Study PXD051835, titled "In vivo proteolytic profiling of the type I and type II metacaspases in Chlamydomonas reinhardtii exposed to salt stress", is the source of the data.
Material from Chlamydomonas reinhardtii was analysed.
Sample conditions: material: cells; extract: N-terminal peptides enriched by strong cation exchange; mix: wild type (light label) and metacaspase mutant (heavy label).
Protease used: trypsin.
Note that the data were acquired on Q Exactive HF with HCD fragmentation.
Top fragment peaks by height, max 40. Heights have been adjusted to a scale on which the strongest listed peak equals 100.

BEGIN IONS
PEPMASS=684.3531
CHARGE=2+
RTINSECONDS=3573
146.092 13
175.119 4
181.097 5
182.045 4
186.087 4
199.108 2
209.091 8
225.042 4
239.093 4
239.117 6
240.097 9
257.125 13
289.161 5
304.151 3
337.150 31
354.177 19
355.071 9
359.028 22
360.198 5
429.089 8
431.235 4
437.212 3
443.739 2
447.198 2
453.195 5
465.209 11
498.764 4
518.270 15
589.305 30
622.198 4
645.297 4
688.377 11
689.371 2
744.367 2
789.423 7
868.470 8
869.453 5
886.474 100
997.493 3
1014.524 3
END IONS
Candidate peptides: {"QPQQPTVASAAGGR": "99%"}
Modifications: none
Molecular formula: C56H94N20O20
Theoretical neutral mass: 1366.6953 Da
Matched intensity: 74%
Bond coverage: 10 of 13
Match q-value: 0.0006
Measured neutral mass: 1366.692 Da
Order not fixed by the main ion series: Q1-Q3
Explained peaks:
  175.119 y1+
  289.161 y3+
  360.198 y4+
  431.235 y5+
  518.270 y6+
  589.305 y7+
  688.377 y8+
  789.423 y9+
  886.474 y10+
  443.739 y10++
  1014.524 y11+
  354.177 b3+
  868.470 y10-H2O+
  869.453 y10-NH3+
  997.493 y11-NH3+
  498.764 y11-H2O++
  209.091 b2-NH3+
  337.150 b3-NH3+
  465.209 b4-NH3+
  181.097 internal PT-H2O
  186.087 internal AGG
  199.108 internal PT
  257.125 internal QQ